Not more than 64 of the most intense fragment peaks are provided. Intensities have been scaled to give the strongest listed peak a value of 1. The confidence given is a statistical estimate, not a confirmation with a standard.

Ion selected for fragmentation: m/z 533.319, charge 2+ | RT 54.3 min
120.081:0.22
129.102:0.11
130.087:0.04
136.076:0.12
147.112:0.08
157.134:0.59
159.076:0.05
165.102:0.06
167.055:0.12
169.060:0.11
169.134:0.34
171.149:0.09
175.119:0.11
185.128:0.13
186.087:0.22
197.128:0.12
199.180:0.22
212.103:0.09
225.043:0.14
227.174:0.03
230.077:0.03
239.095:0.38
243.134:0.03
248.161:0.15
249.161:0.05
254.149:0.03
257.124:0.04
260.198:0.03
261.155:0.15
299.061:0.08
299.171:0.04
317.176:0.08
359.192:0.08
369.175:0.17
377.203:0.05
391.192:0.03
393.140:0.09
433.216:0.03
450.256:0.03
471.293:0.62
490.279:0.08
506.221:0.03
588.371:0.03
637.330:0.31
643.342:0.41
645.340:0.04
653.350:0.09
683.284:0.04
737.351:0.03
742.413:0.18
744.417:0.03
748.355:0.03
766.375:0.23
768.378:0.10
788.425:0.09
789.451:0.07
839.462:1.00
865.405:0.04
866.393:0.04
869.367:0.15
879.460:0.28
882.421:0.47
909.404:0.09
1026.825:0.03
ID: LIPVGDPNLK
Certainty: almost certain
Intensity explained: 33%
Source protein: Titin (sls, Q9I7U4)
Protein positions: 2380-2389
Organism: Drosophila melanogaster
Observed mass: 1064.623 Da
Residues the ladder does not order: G5-D6, P7-N8
Ions assigned: y1 (147.11); y2 (260.20); y4 (471.29); y6 (643.34); y7 (742.41); y8 (839.46); b2 (227.17); y1-18 (129.10); y1-17 (130.09); b8-18 (788.43); a2 (199.18); PVG internal (254.15); PVGD internal (369.18)
Apparently also in the isolation window: ALNDYLETK, charge 2, m/z 533.77; its peaks: b2 (185.13); y2 (248.16); b3 (299.17); y3 (377.20); y5 (653.35); y6 (768.38); y7 (882.42)

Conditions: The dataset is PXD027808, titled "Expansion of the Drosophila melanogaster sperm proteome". The sample is from Drosophila melanogaster. Conditions of this sample: strain: w1118; material: sperm from seminal vesicles; time: 7 days old; medium: cornmeal medium. For digestion, trypsin was used. Acquisition instrument: Q Exactive.